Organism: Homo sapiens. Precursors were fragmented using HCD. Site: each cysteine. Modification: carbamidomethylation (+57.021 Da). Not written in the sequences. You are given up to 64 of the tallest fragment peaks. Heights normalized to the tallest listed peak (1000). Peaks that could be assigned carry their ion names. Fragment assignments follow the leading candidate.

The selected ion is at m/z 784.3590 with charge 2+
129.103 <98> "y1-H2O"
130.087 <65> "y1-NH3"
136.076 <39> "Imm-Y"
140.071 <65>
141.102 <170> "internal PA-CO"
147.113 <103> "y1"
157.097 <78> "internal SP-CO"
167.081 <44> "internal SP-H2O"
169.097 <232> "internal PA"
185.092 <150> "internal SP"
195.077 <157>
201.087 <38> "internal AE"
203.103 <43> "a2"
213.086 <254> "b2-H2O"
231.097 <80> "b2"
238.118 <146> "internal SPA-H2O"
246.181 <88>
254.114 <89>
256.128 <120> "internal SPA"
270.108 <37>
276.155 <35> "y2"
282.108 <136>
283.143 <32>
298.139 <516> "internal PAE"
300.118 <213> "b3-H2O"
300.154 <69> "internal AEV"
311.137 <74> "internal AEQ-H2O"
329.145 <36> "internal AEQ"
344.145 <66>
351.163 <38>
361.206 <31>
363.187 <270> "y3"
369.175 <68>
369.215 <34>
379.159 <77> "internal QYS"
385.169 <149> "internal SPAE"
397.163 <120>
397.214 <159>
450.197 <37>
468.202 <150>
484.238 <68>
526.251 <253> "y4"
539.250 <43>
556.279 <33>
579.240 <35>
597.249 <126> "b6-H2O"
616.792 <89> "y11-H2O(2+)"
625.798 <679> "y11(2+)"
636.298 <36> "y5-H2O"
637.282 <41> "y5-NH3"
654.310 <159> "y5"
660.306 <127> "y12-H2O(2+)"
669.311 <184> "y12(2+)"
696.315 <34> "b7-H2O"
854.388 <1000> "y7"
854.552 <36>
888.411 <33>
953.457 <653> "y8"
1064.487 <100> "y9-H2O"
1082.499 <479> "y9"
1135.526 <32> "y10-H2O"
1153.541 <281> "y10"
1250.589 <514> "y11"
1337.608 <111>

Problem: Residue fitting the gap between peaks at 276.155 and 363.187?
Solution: Spacing 87.032 -> serine (S), residue mass 87.032.

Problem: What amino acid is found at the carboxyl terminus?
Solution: Lysine (K)

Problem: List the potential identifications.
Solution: ETSPAEVAEQYSEK
How sure: secure, 99%
Alternative assignments: none